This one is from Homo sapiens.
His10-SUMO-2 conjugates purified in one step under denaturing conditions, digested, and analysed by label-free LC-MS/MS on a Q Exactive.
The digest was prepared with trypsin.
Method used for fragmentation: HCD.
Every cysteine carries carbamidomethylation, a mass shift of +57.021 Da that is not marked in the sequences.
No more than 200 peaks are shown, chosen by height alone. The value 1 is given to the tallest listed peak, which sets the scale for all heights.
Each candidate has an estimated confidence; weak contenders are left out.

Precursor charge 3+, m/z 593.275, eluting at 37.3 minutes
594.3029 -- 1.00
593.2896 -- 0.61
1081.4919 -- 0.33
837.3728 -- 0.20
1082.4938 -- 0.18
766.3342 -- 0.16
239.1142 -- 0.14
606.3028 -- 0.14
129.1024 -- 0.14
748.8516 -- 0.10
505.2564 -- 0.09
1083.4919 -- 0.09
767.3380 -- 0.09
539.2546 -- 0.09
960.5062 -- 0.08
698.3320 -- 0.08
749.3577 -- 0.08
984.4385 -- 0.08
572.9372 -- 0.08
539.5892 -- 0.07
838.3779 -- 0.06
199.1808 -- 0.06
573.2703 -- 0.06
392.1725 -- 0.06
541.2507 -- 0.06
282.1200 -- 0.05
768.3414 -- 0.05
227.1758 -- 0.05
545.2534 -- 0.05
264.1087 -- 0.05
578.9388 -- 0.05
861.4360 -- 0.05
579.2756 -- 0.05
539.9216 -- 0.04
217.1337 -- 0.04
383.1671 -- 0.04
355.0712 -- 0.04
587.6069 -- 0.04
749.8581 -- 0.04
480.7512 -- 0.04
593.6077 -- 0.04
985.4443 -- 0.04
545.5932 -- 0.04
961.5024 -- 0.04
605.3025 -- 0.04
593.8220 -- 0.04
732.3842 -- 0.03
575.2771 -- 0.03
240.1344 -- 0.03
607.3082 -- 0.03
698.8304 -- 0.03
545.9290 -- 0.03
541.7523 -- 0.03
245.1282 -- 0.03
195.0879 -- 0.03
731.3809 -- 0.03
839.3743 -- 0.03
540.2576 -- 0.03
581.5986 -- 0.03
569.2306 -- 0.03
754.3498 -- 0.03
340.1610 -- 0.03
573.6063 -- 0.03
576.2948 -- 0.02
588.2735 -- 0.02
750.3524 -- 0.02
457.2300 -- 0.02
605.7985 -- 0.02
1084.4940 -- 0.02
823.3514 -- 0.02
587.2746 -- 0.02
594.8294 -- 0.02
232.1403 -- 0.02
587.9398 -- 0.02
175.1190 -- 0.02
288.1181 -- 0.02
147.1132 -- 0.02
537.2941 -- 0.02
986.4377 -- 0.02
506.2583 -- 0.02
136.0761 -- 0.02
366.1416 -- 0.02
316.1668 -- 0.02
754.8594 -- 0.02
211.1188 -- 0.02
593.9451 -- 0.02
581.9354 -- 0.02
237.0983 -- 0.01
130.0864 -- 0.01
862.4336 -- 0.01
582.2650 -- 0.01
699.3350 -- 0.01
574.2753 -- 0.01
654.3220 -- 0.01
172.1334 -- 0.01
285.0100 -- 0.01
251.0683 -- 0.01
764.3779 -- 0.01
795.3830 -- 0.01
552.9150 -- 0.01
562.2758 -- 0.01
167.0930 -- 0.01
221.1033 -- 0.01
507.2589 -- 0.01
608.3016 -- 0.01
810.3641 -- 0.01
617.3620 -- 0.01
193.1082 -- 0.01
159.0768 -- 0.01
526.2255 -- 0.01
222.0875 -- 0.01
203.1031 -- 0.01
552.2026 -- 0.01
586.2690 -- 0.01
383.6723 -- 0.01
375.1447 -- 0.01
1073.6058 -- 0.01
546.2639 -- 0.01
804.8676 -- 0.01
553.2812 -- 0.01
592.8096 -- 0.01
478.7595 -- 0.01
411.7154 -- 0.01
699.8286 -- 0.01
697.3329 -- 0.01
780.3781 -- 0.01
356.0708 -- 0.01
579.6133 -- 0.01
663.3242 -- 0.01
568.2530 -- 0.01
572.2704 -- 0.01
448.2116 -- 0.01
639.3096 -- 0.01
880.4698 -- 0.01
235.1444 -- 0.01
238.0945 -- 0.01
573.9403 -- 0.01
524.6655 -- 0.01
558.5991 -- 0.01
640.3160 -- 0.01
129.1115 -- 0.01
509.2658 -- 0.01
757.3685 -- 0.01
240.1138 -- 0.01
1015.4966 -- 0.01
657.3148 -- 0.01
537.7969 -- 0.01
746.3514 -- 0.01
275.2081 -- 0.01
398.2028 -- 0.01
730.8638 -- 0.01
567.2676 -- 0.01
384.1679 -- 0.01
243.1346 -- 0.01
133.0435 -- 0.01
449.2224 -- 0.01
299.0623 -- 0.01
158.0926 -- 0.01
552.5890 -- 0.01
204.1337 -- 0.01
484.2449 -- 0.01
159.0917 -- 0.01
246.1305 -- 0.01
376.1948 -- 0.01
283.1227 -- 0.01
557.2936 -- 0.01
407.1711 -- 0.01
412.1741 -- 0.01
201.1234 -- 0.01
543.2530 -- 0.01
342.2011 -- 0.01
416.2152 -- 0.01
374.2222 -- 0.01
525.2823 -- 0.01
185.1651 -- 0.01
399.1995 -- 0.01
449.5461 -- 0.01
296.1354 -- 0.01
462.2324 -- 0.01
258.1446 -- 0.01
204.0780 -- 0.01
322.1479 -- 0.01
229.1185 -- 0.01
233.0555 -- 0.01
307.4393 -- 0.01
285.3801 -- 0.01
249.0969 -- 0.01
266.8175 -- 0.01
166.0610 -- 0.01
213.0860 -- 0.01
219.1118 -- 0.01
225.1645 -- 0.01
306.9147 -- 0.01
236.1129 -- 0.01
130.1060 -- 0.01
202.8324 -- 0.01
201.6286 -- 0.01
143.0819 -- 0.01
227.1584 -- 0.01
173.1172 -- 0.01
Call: [Carbamyl]-THTGEKPFACTICGR [almost certain, 99%]
Mods: carbamylation on the N-terminus
Share of listed intensity explained: 43%
Bonds covered: 12 of 14
Fragment matches:
- y9, 1081.4919
- y7, 837.3728
- y9 13C, 1082.4938
- y6, 766.3342
- int HT, 239.1142
- y5, 606.3028
- y13++, 748.8516
- y4, 505.2564
- y9 13C2, 1083.4919
- y6 13C, 767.3380
- y12++, 698.3320
- y13++ 13C, 749.3577
- y8, 984.4385
- y7 13C, 838.3779
- y3, 392.1725
- y9++, 541.2507
- b2, 282.1200
- y6 13C2, 768.3414
- b2-H2O, 264.1087
- int PF-CO, 217.1337
- b3, 383.1671
- parent-NH3+++, 587.6069
- y13++ 13C2, 749.8581
- y8 13C, 985.4443
- y10++, 605.3025
- int EK-H2O, 240.1344
- y5 13C, 607.3082
- y12++ 13C, 698.8304
- y9++ 13C, 541.7523
- int PF, 245.1282
- y7 13C2, 839.3743
- b5, 569.2306
- b6-H2O++, 340.1610
- parent-NH3+++ 13C2, 588.2735
- y10++ 13C, 605.7985
- y9 13C3, 1084.4940
- parent-H2O+++, 587.2746
- y2, 232.1403
- parent-NH3+++ 13C, 587.9398
- y1, 175.1190
- int TGE, 288.1181
- y4 13C, 506.2583
- int PFA, 316.1668
- int HT-CO, 211.1188
- y12++ 13C2, 699.3350
- int HT-H2O, 221.1033
- y4 13C2, 507.2589
- int TG, 159.0768
- y3-NH3, 375.1447
- b6, 697.3329
- b3 13C, 384.1679
- Imm-C(cam), 133.0435
- y1-NH3, 158.0926
- int PF 13C, 246.1305
- b2 13C, 283.1227
- int TGEK, 416.2152
- int HTG, 296.1354
- int EK, 258.1446
- int FA, 219.1118